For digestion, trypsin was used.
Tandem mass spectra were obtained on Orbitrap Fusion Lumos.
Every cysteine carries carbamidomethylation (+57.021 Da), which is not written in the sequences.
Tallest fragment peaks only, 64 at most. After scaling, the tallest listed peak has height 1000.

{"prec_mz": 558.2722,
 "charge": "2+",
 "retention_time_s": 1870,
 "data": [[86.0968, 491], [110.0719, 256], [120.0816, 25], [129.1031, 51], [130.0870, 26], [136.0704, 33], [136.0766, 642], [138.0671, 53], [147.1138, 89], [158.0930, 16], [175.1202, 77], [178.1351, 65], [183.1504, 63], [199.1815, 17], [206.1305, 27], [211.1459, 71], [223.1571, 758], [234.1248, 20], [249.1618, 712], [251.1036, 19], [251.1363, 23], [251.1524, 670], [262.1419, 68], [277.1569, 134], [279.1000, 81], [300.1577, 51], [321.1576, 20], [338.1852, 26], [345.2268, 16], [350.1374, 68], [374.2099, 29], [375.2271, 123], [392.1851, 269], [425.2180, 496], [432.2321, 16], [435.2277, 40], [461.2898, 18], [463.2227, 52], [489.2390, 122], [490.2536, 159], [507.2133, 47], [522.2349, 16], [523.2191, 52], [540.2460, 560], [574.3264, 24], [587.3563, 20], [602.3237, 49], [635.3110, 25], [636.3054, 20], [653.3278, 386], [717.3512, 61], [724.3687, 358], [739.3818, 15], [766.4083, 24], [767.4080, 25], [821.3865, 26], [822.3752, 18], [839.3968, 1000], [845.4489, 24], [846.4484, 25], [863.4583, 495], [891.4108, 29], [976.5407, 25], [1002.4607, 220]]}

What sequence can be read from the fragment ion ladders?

At charge 2+, a precursor m/z of 558.2722 gives a neutral mass of 1114.530 Da.

With water plus a proton (19.018) as the starting point, the y ladder from the C-terminus reads:
y1 175.1202: +156.1024 = R
y2 338.1852: +163.0650 = Y
y3 425.2180: +87.0328 = S
y4 540.2460: +115.0280 = a gap consistent with D
y5 653.3278: +113.0818 = L/I
y6 724.3687: +71.0409 = A
y7 839.3968: +115.0281 = D
y8 1002.4607: +163.0639 = Y
Taking the last y ion from MH+ leaves 113.08 = L/I

Beginning at a proton (1.007), read the b ions from the N-terminus:
b2 277.1569: +276.1496 = a mass that would fit L/I + Y
b3 392.1851: +115.0282 = D
b4 463.2227: +71.0376 = A

These singly charged ions give only part of the sequence: LYDAL[115.0280 Da]SYR. Leu and Ile weigh the same, so both are written L.

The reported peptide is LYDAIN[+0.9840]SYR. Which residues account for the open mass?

115.0280: N[+0.9840], 115.027 by calculation
Peptide mass: 1114.529 Da (calculated).

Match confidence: 99%
Assigned peaks:
86.0968: imm. L/I
136.0766: imm. Y
158.0930: y1-NH3
175.1202: y1
249.1618: a2
251.1036: SY internal
277.1569: b2
279.1000: YD internal
300.1577: DAI internal
321.1576: y2-NH3
338.1852: y2
350.1374: YDA internal
392.1851: b3
425.2180: y3
435.2277: a4
463.2227: b4
522.2349: y4-H2O
523.2191: y4-NH3
540.2460: y4
636.3054: y5-NH3
653.3278: y5
724.3687: y6
821.3865: y7-H2O
822.3752: y7-NH3
839.3968: y7
1002.4607: y8